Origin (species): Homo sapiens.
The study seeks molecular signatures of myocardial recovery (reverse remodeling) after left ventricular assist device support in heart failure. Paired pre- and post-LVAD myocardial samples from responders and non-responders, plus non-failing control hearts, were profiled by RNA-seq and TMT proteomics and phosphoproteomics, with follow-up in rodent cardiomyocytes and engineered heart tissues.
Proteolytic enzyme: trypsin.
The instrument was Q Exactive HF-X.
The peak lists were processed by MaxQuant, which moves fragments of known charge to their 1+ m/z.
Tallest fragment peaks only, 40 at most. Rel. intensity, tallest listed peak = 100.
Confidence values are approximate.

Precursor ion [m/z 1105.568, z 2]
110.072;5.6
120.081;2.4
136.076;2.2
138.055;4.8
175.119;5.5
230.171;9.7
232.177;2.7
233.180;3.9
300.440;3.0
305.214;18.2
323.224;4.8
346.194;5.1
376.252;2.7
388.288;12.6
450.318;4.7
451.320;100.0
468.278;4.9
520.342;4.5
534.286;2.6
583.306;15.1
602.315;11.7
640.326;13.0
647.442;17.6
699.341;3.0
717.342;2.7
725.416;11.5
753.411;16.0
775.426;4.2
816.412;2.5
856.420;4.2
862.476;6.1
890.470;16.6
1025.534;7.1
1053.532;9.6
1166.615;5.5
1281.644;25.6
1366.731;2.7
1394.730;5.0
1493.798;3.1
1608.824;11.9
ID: [TMTpro]-YDGIHYLDIVDC[Trioxidation]K[TMTpro]
P(correct): 90%
Modifications: a TMTpro tag on the N-terminus, trioxidation on C12 and a TMTpro tag on K13
Theoretical neutral mass: 2209.1222 Da
Intensity explained: 75%
Bond coverage: 12 of 12
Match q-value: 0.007
Protein: Titin (TTN, Q8WZ42)
Measured neutral mass: 2209.121 Da
Stretches of unproven order: none
Peak annotations: {"immonium H": 110.072, "immonium Y": 136.076, "tag ion": 305.214, "y(1)": 451.320, "b(1)": 468.278, "b(2)": 583.306, "y(2)": 602.315, "b(3)": 640.326, "y(3)": 717.342, "a(4)": 725.416, "b(4)": 753.411, "y(4)": 816.412, "a(5)": 862.476, "b(5)": 890.470, "a(6)": 1025.534, "b(6)": 1053.532, "b(7)": 1166.615, "b(8)": 1281.644, "a(9)": 1366.731, "b(9)": 1394.730, "b(10)": 1493.798, "b(11)": 1608.824}